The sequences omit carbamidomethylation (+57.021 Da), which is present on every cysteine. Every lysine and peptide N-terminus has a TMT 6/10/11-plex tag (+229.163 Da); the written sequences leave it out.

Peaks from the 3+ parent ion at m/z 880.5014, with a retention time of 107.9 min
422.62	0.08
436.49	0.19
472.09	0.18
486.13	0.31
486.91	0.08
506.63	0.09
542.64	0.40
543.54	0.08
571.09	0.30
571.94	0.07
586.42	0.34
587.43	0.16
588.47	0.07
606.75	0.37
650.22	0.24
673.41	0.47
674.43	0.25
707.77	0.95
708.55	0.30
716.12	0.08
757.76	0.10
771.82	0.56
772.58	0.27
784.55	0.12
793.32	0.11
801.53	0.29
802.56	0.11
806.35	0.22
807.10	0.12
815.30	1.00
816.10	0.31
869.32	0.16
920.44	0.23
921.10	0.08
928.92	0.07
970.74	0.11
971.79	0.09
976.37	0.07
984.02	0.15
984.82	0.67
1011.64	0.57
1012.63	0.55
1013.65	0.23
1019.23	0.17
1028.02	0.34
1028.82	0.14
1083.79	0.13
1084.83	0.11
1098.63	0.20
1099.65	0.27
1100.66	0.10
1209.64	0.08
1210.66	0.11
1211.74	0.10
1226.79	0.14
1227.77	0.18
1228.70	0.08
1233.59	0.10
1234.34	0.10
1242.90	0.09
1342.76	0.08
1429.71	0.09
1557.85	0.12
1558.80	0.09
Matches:
1) KGLNVIGASDQSPLQSPSNLR: 99%
Molecular formula: C108[13C]8H197N31[15N]2O36 | Theoretical neutral mass: 2638.4808 Da | Bond coverage: 14 of 20 | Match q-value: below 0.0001 | Protein's organism: Homo sapiens | Neutral mass: 2638.482 Da
Identified fragments: {"b4^2": 436.49, "b5^2": 486.13, "y9^2": 506.63, "b6^2": 542.64, "b7^2": 571.09, "y5": 586.42, "b8^2": 606.75, "b9^2": 650.22, "y6": 673.41, "y6+i": 674.43, "b10^2": 707.77, "b3": 757.76, "b11^2": 771.82, "y7-NH3": 784.55, "y7": 801.53, "y7+i": 802.56, "b12^2": 815.30, "b14^2": 920.44, "b5": 970.74, "b15^2": 984.02, "y9": 1011.64, "b16^2": 1028.02, "b6": 1083.79, "b6+i": 1084.83, "y10": 1098.63, "y11-NH3": 1209.64, "y11": 1226.79, "b20^2": 1233.59}

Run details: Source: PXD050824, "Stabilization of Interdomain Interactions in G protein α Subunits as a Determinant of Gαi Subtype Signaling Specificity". The sample derives from Homo sapiens. The proteins underwent trypsin digestion. Run on Orbitrap Fusion, fragmented with CID. Low-resolution MS/MS; allow 0.5 m/z on fragment masses.